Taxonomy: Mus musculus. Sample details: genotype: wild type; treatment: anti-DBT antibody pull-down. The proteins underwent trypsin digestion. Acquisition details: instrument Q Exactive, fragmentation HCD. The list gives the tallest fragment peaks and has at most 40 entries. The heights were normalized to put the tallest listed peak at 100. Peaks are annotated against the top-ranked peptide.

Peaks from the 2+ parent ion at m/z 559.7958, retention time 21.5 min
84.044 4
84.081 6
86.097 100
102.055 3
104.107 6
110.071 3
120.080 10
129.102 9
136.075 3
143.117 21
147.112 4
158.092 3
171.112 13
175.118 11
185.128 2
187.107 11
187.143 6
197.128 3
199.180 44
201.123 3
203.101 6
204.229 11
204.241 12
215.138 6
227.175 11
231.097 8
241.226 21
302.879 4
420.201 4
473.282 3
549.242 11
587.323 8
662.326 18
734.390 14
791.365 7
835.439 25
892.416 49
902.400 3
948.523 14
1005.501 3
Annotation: 86.097: imm. L/I; 892.416: y7; 199.180: a2; 662.326: y5; 549.242: y4; 227.175: b2; 175.118: y1; 231.097: internal TE; 791.365: y6; 203.101: internal TE-CO; 215.138: internal IT; 187.143: internal IT-CO; 84.044: imm. E-H2O; 420.201: y3; 1005.501: y8; 102.055: imm. E; 197.128: internal IT-H2O; 158.092: y1-NH3
Rank 1: LITEIENMR
Reliability: 0.99
Mods: none
Elemental formula: C47H83N13O16S
Calculated monoisotopic mass: 1117.5801 Da
Precursor error: -2.8 ppm
Bond coverage: 7 of 8
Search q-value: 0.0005
From protein: Pre-mRNA-processing factor 39 (Prpf39, Q8K2Z2)
Protein positions: 299-307
Neutral mass: 1117.577 Da
Residues the ladder does not order: N7-M8
Probably co-isolated: AVITFNQGLR [z=2] - 171.112: b2; 473.282: y4; 587.323: y5; 734.390: y6; 835.439: y7; 948.523: y8